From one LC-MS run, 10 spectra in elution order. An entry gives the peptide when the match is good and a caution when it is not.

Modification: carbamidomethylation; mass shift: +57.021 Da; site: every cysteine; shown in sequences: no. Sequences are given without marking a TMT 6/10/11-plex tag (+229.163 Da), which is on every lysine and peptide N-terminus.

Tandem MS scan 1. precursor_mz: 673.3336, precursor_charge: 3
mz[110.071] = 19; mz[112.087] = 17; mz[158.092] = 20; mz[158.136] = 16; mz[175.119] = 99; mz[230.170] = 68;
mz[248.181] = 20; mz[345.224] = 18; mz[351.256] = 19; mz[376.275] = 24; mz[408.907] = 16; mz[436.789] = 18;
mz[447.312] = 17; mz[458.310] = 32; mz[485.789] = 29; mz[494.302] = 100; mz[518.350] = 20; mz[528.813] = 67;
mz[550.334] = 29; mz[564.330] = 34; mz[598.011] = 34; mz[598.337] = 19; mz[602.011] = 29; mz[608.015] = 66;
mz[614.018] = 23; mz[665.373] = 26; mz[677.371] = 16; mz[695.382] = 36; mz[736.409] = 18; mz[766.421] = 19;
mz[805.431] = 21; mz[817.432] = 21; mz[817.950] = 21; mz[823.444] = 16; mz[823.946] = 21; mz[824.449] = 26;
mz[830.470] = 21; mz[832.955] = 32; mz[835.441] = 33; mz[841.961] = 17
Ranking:
* KREDS[+79.9663]APPSS[+79.9663]VAR	moderate
* KREDS[+79.9663]APPS[+79.9663]SVAR	very low
Annotation for the first candidate:
immonium R-NH3	112.087
y1-NH3	158.092
y1	175.119
intact tag	230.170
y3	345.224
b3++	436.789
b4-NH3++	485.789
b4++	494.302
b5-H3PO4++	528.813
b6-H3PO4++	564.330
y6-H3PO4	598.337
y7-H3PO4	695.382
y8-H3PO4	766.421

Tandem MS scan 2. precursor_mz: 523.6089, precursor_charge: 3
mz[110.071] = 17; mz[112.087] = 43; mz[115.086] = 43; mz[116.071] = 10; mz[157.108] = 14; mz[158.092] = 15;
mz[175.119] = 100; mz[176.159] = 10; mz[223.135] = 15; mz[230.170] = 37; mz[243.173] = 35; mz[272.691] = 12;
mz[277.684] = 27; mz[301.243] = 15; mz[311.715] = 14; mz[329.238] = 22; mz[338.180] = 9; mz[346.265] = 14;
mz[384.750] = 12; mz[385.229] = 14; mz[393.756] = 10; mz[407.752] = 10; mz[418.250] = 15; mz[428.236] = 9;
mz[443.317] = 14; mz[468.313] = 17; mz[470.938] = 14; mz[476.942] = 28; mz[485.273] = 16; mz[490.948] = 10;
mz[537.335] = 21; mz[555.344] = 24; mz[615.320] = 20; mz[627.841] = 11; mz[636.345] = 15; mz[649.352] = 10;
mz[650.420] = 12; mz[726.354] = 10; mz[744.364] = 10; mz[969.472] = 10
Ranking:
* VRS[+79.9663]LETENRR	high
* VRSLET[+79.9663]ENRR	very low
Annotation for the first candidate:
immonium R-NH3	112.087
y1-H2O	157.108
y1-NH3	158.092
y1	175.119
y3++	223.135
intact tag	230.170
b2++	243.173
b3-H3PO4++	277.684
a1	301.243
b1	329.238
y5++	338.180
y3-NH3	428.236
b2-NH3	468.313
p-H3PO4+++	490.948

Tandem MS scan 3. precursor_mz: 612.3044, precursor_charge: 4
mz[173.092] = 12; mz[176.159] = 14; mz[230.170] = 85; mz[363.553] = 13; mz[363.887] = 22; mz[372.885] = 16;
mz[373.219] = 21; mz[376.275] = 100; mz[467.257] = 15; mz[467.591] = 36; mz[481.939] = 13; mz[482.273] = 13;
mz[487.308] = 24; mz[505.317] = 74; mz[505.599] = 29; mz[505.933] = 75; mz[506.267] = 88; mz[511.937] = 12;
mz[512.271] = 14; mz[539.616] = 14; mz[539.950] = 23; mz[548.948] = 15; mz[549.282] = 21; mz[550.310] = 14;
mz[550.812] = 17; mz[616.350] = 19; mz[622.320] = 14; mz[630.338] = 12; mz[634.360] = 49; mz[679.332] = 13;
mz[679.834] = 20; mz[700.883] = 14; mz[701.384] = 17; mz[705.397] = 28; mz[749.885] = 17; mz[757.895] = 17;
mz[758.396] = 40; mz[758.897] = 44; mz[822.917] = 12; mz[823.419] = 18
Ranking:
* ERDKEVS[+79.9663]DDEAEEK	very high
Annotation:
intact tag	230.170
b5+++	372.885
b5+++ 13C	373.219
y1	376.275
y2-H2O	487.308
y2	505.317
b5-NH3++	550.310
b5-NH3++ 13C	550.812
y3-H2O	616.350
b3	630.338
y3	634.360
y4	705.397
b9-H3PO4++	757.895

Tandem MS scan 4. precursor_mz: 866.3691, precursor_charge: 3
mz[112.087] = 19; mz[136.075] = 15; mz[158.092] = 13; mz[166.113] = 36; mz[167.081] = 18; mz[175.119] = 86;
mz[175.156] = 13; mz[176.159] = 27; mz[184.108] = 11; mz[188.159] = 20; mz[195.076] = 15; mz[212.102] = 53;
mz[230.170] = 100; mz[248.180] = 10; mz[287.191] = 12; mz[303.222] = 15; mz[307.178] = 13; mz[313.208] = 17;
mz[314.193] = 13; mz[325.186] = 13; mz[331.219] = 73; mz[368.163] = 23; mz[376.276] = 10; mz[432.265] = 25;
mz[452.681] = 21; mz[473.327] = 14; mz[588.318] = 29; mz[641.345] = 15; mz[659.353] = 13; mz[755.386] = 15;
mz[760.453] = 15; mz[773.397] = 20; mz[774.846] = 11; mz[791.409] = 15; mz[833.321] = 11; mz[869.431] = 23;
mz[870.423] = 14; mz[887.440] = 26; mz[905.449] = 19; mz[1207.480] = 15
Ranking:
* TTSSANNPNLM[+15.9949]Y[+79.9663]QDECDRR	very low
* TTSS[+79.9663]ANNPNLM[+15.9949]YQDECDRR	very low
* TTS[+79.9663]SANNPNLM[+15.9949]YQDECDRR	very low
* T[+79.9663]TSSANNPNLM[+15.9949]YQDECDRR	very low
Annotation for the first candidate:
immonium R-NH3	112.087
immonium Y	136.075
y1-NH3	158.092
y2++	166.113
y1	175.119
internal-NP-CO	184.108
internal-NP	212.102
intact tag	230.170
a1	303.222
y2-H2O	313.208
y2-NH3	314.193
internal-PNL	325.186
b1	331.219
y5++	368.163
b2	432.265
b4-H2O	588.318
b5-H2O	659.353
b6-H2O	773.397
b6	791.409
y6-NH3	833.321
b7-H2O	887.440
b7	905.449

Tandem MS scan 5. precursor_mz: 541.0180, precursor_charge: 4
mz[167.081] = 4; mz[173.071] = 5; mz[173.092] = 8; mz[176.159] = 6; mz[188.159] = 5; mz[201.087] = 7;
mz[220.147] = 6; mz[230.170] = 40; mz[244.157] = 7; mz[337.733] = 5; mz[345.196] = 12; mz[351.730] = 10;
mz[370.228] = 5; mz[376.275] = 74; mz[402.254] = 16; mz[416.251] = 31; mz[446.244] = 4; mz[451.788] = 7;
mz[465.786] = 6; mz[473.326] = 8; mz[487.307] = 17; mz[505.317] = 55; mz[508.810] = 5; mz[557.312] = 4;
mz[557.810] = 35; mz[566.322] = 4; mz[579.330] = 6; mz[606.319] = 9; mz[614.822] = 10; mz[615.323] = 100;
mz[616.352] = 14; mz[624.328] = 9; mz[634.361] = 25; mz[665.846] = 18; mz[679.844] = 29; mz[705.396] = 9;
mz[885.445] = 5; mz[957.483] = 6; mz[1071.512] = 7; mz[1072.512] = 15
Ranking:
* DKEVS[+79.9663]DDEAEEK	very high
Annotation:
internal-EA-CO	173.092
internal-EA	201.087
intact tag	230.170
y2-H2O++	244.157
b1	345.196
b2++	351.730
y1	376.275
b3++	416.251
b4++	465.786
y2-H2O	487.307
y2	505.317
b6-H3PO4++	557.810
b7-H3PO4++	615.323
y3-H2O	616.352
y3	634.361
b8-H3PO4++	679.844
y4	705.396

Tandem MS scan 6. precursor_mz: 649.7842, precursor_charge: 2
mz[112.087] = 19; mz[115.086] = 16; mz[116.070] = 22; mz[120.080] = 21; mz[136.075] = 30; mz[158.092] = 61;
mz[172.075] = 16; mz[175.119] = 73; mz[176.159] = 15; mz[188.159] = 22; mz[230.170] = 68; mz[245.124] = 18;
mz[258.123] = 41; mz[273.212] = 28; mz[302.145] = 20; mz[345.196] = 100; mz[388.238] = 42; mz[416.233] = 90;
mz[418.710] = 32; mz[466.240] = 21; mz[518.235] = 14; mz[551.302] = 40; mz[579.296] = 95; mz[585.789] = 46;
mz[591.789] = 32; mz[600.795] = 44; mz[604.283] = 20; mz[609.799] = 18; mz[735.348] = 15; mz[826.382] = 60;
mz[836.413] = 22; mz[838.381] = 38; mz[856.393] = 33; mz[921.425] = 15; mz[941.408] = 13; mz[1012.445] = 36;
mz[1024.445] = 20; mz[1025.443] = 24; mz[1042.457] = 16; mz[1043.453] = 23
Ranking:
* DAYSS[+79.9663]FGSR	moderate
* DAYS[+79.9663]SFGSR	very low
Annotation for the first candidate:
immonium R-NH3	112.087
immonium F	120.080
immonium Y	136.075
y1-NH3	158.092
y1	175.119
intact tag	230.170
y2-NH3	245.124
y3-NH3	302.145
b1	345.196
a2	388.238
b2	416.233
y4	466.240
a3	551.302
b3	579.296
p-H3PO4++	600.795
b5-H3PO4	735.348
y8-H3PO4	856.393

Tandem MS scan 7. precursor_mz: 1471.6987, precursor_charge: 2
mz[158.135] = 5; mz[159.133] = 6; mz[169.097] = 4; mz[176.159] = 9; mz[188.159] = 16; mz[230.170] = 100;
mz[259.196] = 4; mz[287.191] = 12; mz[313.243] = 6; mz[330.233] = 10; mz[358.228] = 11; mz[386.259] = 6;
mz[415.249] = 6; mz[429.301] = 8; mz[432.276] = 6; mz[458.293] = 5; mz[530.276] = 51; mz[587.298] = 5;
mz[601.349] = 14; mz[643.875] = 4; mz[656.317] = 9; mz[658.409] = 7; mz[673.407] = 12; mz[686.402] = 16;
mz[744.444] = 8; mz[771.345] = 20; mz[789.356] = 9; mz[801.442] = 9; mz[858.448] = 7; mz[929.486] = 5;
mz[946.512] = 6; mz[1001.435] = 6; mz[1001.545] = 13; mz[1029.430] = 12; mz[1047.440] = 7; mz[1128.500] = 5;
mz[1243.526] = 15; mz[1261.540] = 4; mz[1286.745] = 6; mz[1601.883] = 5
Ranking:
* GAGDGS[+79.9663]DEEVDGKADGAEAKPAE	very high
Annotation:
internal-PA	169.097
intact tag	230.170
a1	259.196
b1	287.191
a2	330.233
b2	358.228
b3	415.249
internal-KA	429.301
b4	530.276
b5	587.298
internal-DGKA	601.349
b6-H3PO4	656.317
y4	673.407
y5	744.444
b7-H3PO4	771.345
y12++	801.442
y8	1001.545
b9-H3PO4	1029.430
b10-H3PO4	1128.500
b11-H3PO4	1243.526
y12	1601.883

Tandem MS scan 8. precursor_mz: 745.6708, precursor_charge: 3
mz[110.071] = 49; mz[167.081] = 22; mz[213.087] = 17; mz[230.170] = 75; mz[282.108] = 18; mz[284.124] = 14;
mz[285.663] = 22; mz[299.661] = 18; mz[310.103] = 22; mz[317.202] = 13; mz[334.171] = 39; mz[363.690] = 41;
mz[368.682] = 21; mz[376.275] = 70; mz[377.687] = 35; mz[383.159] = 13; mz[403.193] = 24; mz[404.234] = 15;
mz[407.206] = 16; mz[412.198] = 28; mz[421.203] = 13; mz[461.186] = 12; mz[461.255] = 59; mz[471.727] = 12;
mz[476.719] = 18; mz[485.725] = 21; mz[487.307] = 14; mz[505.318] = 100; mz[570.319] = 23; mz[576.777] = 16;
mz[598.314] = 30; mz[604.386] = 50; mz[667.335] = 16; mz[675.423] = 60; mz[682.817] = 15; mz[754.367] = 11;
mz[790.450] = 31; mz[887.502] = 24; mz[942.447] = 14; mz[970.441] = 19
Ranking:
* SSGHS[+79.9663]SSELS[+79.9663]PDAVEK	high
Annotation:
immonium H	110.071
internal-PD	213.087
intact tag	230.170
internal-PDA	284.124
b4++	299.661
b1	317.202
b5-H3PO4++	334.171
y1	376.275
b6-H3PO4++	377.687
b5++	383.159
b2	404.234
b7-H3PO4++	421.203
b7-H2O++	461.186
b3	461.255
b8-H3PO4++	485.725
y2-H2O	487.307
y2	505.318
a4	570.319
b4	598.314
y3	604.386
b5-H3PO4	667.335
y4	675.423
b6-H3PO4	754.367
y5	790.450
y6	887.502
b8-H3PO4	970.441

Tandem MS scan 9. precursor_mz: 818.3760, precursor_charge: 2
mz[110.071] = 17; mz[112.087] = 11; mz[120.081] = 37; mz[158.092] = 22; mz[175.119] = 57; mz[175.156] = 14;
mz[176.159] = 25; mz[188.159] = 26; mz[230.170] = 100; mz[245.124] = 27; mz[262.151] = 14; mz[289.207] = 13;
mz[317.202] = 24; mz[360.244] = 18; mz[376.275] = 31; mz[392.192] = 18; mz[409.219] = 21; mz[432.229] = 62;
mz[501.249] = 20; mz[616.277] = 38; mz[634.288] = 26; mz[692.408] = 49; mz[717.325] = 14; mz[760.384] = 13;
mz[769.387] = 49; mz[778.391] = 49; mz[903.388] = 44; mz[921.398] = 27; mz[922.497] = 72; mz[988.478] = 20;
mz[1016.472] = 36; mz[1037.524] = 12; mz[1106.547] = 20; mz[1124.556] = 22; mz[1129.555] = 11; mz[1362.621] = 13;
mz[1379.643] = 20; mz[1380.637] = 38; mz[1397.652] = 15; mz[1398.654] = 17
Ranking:
* SDS[+79.9663]DTEGLLFSR	very high
Annotation:
immonium R-NH3	112.087
immonium F	120.081
y1-NH3	158.092
y1	175.119
intact tag	230.170
y2-NH3	245.124
y2	262.151
a1	289.207
b1	317.202
y3-NH3	392.192
y3	409.219
b2	432.229
b3-H3PO4	501.249
b4-H3PO4	616.277
y6	692.408
b5-H3PO4	717.325
p-H3PO4++	769.387
b7-H3PO4	903.388
y8	922.497
b8-H3PO4	1016.472
y9	1037.524
y10-H3PO4	1106.547
b9-H3PO4	1129.555

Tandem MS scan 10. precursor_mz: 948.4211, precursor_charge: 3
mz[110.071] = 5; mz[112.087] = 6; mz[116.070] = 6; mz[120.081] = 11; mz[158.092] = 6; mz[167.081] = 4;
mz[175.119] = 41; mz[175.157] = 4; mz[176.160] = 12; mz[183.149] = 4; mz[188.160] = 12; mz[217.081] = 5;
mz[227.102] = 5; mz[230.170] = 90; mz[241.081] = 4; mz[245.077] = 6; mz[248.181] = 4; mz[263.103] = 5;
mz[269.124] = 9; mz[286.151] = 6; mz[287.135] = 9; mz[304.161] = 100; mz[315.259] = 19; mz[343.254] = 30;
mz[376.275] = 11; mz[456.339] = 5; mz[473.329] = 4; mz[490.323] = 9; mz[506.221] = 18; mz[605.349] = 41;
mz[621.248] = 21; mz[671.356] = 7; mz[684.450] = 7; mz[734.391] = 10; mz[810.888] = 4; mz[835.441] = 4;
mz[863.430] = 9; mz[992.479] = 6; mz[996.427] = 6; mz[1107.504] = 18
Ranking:
* LFDEEEDSS[+79.9663]EKLFDDSDER	low
* LFDEEEDS[+79.9663]SEKLFDDSDER	low
Annotation for the first candidate:
immonium R-NH3	112.087
immonium F	120.081
y1-NH3	158.092
y1	175.119
internal-DE-CO	217.081
intact tag	230.170
internal-DE	245.077
internal-FD	263.103
y2-H2O	286.151
y2-NH3	287.135
y2	304.161
a1	315.259
b1	343.254
b2	490.323
y4	506.221
b3	605.349
y5	621.248
b4	734.391
a5	835.441
b5	863.430
b6	992.479
y8	996.427
b7	1107.504

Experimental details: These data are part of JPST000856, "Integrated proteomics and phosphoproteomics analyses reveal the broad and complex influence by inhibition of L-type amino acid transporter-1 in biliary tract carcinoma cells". The origin of the sample is Homo sapiens. Sample details: strain: KKU-100; material: biliary tract cancer cells; extract: IMAC phosphopeptide enrichment. Digestion enzyme: trypsin. Acquired on Q Exactive.